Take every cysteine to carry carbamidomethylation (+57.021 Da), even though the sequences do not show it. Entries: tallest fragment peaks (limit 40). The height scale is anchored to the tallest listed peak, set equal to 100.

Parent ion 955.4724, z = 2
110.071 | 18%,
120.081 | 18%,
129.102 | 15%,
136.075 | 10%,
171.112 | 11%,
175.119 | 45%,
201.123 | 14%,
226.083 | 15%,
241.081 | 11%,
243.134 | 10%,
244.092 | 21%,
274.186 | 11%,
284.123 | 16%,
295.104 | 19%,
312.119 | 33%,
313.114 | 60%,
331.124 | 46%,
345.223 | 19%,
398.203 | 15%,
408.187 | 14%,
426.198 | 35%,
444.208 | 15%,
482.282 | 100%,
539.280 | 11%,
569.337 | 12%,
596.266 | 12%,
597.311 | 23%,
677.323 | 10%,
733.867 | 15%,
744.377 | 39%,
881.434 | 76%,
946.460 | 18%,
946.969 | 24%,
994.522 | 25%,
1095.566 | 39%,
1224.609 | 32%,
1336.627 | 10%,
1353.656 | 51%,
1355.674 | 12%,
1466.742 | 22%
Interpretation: ENSLLEETLHFDHAVR
ID confidence: almost certain
Other possibilities: none found
Modified residues: none
Formula: C83H128N24O28
Calculated monoisotopic mass: 1908.9330 Da
Mass error: -1.4 ppm
Organism: Homo sapiens
Order taken from the database: E1-N2
Marked peaks:
| m/z | ion |
|---|---|
| 110.071 | imm. H |
| 120.081 | imm. F |
| 171.112 | int AV |
| 175.119 | y1 |
| 201.123 | int SL |
| 226.083 | b2-H2O |
| 243.134 | int LE |
| 244.092 | b2 |
| 274.186 | y2 |
| 313.114 | b3-H2O |
| 331.124 | b3 |
| 345.223 | y3 |
| 426.198 | b4-H2O |
| 444.208 | b4 |
| 482.282 | y4 |
| 539.280 | b5-H2O |
| 597.311 | y5 |
| 677.323 | y11++ |
| 733.867 | y12++ |
| 744.377 | y6 |
| 881.434 | y7 |
| 946.460 | precursor-H2O++ |
| 946.969 | precursor-H2O++ iso1 |
| 994.522 | y8 |
| 1095.566 | y9 |
| 1224.609 | y10 |
| 1336.627 | y11-NH3 |
| 1353.656 | y11 |
| 1466.742 | y12 |

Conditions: Sample source (organism): Homo sapiens. Experimental condition: run type: fraction series; strain: MHCC97H; material: cells; health: hepatocellular carcinoma; method: Q Exactive, data-dependent LC-MS/MS. Fragmentation | HCD.